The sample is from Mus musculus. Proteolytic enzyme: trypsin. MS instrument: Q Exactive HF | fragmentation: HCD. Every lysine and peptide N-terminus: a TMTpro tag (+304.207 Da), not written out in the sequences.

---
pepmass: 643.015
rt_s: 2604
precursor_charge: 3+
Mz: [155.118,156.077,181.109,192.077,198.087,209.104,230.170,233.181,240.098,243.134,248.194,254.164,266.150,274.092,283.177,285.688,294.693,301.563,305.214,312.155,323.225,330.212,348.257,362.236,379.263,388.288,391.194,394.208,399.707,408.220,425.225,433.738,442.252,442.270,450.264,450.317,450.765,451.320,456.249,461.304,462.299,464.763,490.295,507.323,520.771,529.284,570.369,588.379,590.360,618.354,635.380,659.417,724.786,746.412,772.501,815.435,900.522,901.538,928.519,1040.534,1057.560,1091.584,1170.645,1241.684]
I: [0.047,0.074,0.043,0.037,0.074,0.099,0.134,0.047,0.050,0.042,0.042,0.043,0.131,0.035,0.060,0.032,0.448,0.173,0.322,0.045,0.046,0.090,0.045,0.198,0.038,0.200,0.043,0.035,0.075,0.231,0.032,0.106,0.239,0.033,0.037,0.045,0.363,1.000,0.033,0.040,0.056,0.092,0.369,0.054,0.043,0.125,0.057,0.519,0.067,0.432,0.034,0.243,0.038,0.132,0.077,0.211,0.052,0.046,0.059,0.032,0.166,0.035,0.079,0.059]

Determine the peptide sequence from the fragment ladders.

The neutral mass of the precursor (m/z 643.015, 3+) is 1926.023 Da.

y-ion series, C-terminus onward, starting at 19.018 (water plus a proton):
y1 451.320: +432.302 = K(+304.21)
y2 588.379: +137.059 = H
y3 659.417: +71.038 = A
y4 772.501: +113.084 = L/I
y5 901.538: +129.037 = E
Last y ion to MH+: 1025.49 = an unread stretch

Start at 1.007 (a proton) and follow the b series from the N-terminus:
b1 362.236: +361.229 = G with the terminal +304.21
b2 490.295: +128.059 = Q
b3 618.354: +128.059 = Q
b4 746.412: +128.058 = Q

The complement of y 901.538 lies 280.09 from b 746.412: an unread stretch

Putting the steps together: GQQQ[280.09 Da]ELAHK. This is not a full sequence. Mass does not tell L from I, so L stands for either.

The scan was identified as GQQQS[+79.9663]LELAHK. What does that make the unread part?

280.09 Da is S[+79.9663]L, whose residues add up to 280.082.
Calculated mass 1926.022 Da; observed 1926.023 Da.

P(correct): 0.99
Peaks accounted for:
- 451.320: y1
- 588.379: y2
- 294.693: y2^2
- 659.417: y3
- 330.212: y3^2
- 772.501: y4
- 901.538: y5
- 362.236: b1
- 490.295: b2
- 618.354: b3
- 746.412: b4
- 570.369: y2-H2O
- 442.270: y5-H2O^2
- 815.435: b5-H3PO4
- 928.519: b6-H3PO4
- 1057.560: b7-H3PO4
- 1170.645: b8-H3PO4
- 1241.684: b9-H3PO4
- 462.299: a2
- 590.360: a3
- 181.109: int(AH-CO)
- 209.104: int(AH)
- 243.134: int(LE)
- 305.214: tag ion